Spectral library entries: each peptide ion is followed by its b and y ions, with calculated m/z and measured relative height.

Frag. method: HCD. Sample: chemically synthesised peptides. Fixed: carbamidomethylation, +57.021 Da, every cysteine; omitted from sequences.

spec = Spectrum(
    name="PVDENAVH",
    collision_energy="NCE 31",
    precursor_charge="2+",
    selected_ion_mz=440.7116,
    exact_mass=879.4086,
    peaks=[(156.077,1.00,"y1"),(684.295,0.31,"y6"),(255.145,0.20,"y2"),(197.128,0.16,"b2"),(783.363,0.14,"y7"),(312.155,0.12,"b3"),(626.278,0.09,"b6"),(441.198,0.07,"b4"),(555.241,0.07,"b5"),(569.268,0.07,"y5")]
)

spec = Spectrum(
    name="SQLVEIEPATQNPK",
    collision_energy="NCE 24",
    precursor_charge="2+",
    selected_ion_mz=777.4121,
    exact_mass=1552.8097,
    peaks=[(755.405,1.00,"y7"),(329.182,0.79,"b3"),(1126.574,0.71,"y10"),(884.447,0.61,"y8"),(216.098,0.55,"b2"),(997.531,0.42,"y9"),(428.250,0.35,"b4"),(1225.642,0.31,"y11"),(557.293,0.29,"b5"),(670.377,0.21,"b6"),(799.420,0.16,"b7"),(1338.726,0.12,"y12"),(244.166,0.06,"y2"),(358.208,0.06,"y3"),(669.867,0.06,"y12^2"),(587.315,0.04,"y5"),(486.267,0.03,"y4"),(563.791,0.02,"y10^2"),(658.352,0.02,"y6"),(1310.659,0.02,"b12"),(613.325,0.01,"y11^2")]
)

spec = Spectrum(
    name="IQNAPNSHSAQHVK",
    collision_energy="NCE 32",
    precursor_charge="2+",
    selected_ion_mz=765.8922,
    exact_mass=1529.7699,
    peaks=[(1104.554,1.00,"y10"),(242.150,0.50,"b2"),(1289.635,0.37,"y12"),(356.193,0.31,"b3"),(552.781,0.29,"y10^2"),(645.321,0.22,"y12^2"),(643.305,0.20,"b12^2"),(1148.544,0.19,"b11"),(427.230,0.17,"b4"),(669.368,0.16,"y6"),(1175.592,0.14,"y11"),(246.181,0.12,"y2"),(588.299,0.11,"y11^2"),(893.459,0.11,"y8"),(692.839,0.10,"b13^2"),(709.350,0.08,"y13^2"),(383.240,0.07,"y3"),(806.427,0.07,"y7"),(1007.502,0.06,"y9")]
)

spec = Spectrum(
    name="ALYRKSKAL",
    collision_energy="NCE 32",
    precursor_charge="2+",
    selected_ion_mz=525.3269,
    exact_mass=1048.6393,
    peaks=[(424.261,1.00,"b7^2"),(459.780,0.87,"b8^2"),(847.515,0.40,"b7"),(865.525,0.31,"y7"),(203.139,0.20,"y2"),(632.388,0.17,"b5"),(433.266,0.15,"y7^2"),(719.420,0.15,"b6"),(185.128,0.14,"b2"),(132.102,0.13,"y1"),(489.808,0.11,"y8^2"),(504.293,0.07,"b4"),(918.552,0.07,"b8"),(331.234,0.06,"y3"),(418.266,0.03,"y4")]
)

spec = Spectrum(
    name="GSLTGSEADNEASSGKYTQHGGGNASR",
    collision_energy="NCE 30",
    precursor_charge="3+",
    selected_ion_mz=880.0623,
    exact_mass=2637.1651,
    peaks=[(1140.497,1.00,"y23^2"),(1003.949,0.68,"y20^2"),(1191.021,0.54,"y24^2"),(968.431,0.49,"y19^2"),(910.917,0.38,"y18^2"),(1111.986,0.38,"y22^2"),(789.374,0.33,"y16^2"),(618.295,0.32,"y7"),(1068.470,0.32,"y21^2"),(755.354,0.31,"y8"),(359.193,0.30,"b4"),(753.856,0.24,"y15^2"),(1132.475,0.23,"b12"),(984.461,0.16,"y10"),(853.896,0.14,"y17^2"),(1147.524,0.13,"y11"),(710.340,0.12,"y14^2"),(378.181,0.10,"y8^2"),(666.824,0.10,"y13^2"),(883.413,0.10,"y9"),(258.145,0.09,"b3"),(175.119,0.06,"y1"),(561.274,0.06,"y6"),(416.214,0.05,"b5"),(492.734,0.05,"y10^2"),(574.266,0.05,"y11^2"),(1506.704,0.05,"y15"),(145.061,0.02,"b2"),(262.151,0.02,"y2"),(333.188,0.02,"y3"),(442.210,0.02,"y9^2"),(503.246,0.02,"b6"),(504.252,0.02,"y5"),(632.289,0.02,"b7"),(638.313,0.02,"y12^2"),(1332.640,0.02,"y13"),(1419.672,0.02,"y14")]
)

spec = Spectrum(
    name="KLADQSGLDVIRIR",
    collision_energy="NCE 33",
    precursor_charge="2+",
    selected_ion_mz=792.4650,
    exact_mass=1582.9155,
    peaks=[(578.844,1.00,"y10^2"),(175.119,0.86,"y1"),(656.457,0.45,"y5"),(928.473,0.27,"b9"),(671.875,0.25,"y12^2"),(288.203,0.18,"y2"),(428.250,0.16,"b4"),(313.223,0.10,"b3"),(636.357,0.10,"y11^2"),(1028.621,0.08,"y9"),(1156.680,0.07,"y10"),(444.304,0.06,"y3"),(1140.626,0.06,"b11")]
)

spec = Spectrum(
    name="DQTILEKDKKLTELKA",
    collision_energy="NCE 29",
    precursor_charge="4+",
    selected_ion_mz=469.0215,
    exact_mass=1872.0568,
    peaks=[(543.998,1.00,"y14^3"),(708.427,0.49,"y12^2"),(244.093,0.28,"b2"),(465.803,0.27,"y8^2"),(472.620,0.26,"y12^3"),(510.315,0.23,"y13^3"),(651.885,0.13,"y11^2"),(561.324,0.11,"y5"),(587.364,0.11,"y10^2"),(331.234,0.09,"y3"),(218.150,0.07,"y2"),(523.316,0.07,"y9^2"),(674.408,0.07,"y6"),(391.912,0.05,"y10^3"),(401.755,0.04,"y7^2"),(586.684,0.04,"y15^3"),(281.166,0.03,"y5^2"),(434.926,0.03,"y11^3"),(828.464,0.03,"b14^2"),(337.708,0.02,"y6^2"),(345.140,0.02,"b3"),(438.254,0.02,"b11^3")]
)